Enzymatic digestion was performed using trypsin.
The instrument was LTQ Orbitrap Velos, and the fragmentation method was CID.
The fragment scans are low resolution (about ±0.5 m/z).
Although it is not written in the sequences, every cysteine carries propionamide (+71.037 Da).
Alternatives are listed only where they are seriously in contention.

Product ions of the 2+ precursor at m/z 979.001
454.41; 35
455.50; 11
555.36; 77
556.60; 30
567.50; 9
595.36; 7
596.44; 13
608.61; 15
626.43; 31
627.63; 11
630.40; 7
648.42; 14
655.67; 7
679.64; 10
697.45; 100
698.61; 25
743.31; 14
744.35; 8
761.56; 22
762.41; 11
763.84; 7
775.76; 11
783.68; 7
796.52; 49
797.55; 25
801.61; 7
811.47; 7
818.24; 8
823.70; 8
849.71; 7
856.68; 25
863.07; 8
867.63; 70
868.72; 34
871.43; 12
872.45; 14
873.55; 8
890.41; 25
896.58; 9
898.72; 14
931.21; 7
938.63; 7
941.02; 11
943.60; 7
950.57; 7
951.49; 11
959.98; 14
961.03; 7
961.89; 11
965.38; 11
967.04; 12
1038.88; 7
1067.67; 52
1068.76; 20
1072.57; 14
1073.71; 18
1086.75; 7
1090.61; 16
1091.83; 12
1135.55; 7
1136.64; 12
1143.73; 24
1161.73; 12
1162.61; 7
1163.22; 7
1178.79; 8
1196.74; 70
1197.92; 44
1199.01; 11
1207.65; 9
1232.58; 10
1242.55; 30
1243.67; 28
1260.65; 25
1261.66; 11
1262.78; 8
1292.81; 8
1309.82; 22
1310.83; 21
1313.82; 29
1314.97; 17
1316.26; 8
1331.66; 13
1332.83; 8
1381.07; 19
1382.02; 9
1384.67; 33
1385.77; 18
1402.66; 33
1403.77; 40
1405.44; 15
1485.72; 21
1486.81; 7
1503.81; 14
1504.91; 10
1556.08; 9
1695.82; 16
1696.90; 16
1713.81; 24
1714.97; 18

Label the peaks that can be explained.
| m/z | ion |
|---|---|
| 454.41 | y4 |
| 555.36 | y5 +T |
| 626.43 | y6 +A |
| 697.45 | y7 +A |
| 796.52 | y8 +V |
| 867.63 | y9 +A |
| 1067.67 | y11 +SI |
| 1196.74 | y12 +E |
| 1309.82 | y13 +I |
| 655.67 | y13^2+ |
| 950.57 | y18^2+ |
| 648.42 | b6 |
| 890.41 | b8 +IE |
| 1090.61 | b10 +SI |
| 1260.65 | b12 +AV |
| 1331.66 | b13 +A |
| 1402.66 | b14 +A |
| 1503.81 | b15 +T |
| 1713.81 | b17 +PI |
| 1292.81 | y13-NH3 |
| 630.40 | b6-H2O |
| 743.31 | b7-H2O |
| 872.45 | b8-H2O |
| 1072.57 | b10-H2O |
| 1242.55 | b12-H2O |
| 1384.67 | b14-H2O |
| 1485.72 | b15-H2O |
| 1695.82 | b17-H2O |
| 1232.58 | a12 |
| 455.50 | y4 iso1 |
| 698.61 | y7 iso1 |
| 744.35 | b7-H2O iso1 |
| 797.55 | y8 iso1 |
| 868.72 | y9 iso1 |
| 873.55 | b8-H2O iso1 |
| 1068.76 | y11 iso1 |
| 1197.92 | y12 iso1 |
| 1243.67 | b12-H2O iso1 |
| 1261.66 | b12 iso1 |
| 1310.83 | y13 iso1 |
| 1332.83 | b13 iso1 |
| 1385.77 | b14-H2O iso1 |
| 1486.81 | b15-H2O iso1 |
| 1504.91 | b15 iso1 |
| 1696.90 | b17-H2O iso1 |
| 1714.97 | b17 iso1 |

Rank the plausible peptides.
GTDECAIESIAVAATPIPK
Probability correct: 99%
Competing matches: n/a

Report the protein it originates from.
Dipeptidyl peptidase 1 (CTSC, P53634), residues 444 to 462.

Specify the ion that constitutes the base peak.
The identity of the m/z 697.45 peak is y7: the last 7 residues (AATPIPK), charge 1+.